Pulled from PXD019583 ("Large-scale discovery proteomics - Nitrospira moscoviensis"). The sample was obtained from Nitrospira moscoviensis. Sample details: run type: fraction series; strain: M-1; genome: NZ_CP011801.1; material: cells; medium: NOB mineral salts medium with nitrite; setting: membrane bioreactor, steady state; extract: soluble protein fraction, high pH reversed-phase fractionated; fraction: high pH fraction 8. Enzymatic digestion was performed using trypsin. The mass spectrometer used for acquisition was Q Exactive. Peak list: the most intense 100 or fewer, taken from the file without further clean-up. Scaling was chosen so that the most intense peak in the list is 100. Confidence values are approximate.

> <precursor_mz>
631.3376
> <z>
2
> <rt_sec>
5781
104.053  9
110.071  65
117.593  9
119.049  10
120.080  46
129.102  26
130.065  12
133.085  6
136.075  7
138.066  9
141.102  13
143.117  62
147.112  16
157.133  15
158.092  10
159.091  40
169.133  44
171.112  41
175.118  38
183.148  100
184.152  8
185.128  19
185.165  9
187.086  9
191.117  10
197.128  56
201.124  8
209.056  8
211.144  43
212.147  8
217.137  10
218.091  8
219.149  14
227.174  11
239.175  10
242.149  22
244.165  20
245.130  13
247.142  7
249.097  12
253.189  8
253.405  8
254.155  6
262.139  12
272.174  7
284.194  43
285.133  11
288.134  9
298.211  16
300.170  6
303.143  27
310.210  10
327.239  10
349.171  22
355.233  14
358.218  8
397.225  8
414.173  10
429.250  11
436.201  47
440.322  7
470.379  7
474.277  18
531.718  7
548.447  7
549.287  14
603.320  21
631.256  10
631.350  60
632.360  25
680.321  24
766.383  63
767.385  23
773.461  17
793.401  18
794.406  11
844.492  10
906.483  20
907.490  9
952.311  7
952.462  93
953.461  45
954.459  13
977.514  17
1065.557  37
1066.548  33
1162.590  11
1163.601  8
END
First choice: VPLWYELWR
Chance of being right: 0.99
Elemental formula: C64H88N14O13
Error: -3.9 ppm
Matched intensity: 30%
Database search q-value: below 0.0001
Species: Nitrospira moscoviensis
Order taken from the database: L7-W8
Assignments:
m/z 175.118: y1 +R
m/z 474.277: y3 +LW
m/z 603.320: y4 +E
m/z 766.383: y5 +Y
m/z 952.462: y6 +W
m/z 1065.557: y7 +L
m/z 1162.590: y8 +P
m/z 197.128: b2 +VP
m/z 310.210: b3 +L
m/z 158.092: y1-NH3
m/z 169.133: a2
m/z 136.075: Y immonium
m/z 159.091: W immonium
m/z 767.385: y5 13C
m/z 953.461: y6 13C
m/z 954.459: y6 13C2
m/z 1163.601: y8 13C
Probably mixed in: GILALLMISSDK [z=2] - y1 147.112, b2 171.112, y2 262.139, b3 284.194, y3 349.171, b4 355.233, y4 436.201, y5 549.287, y6 680.321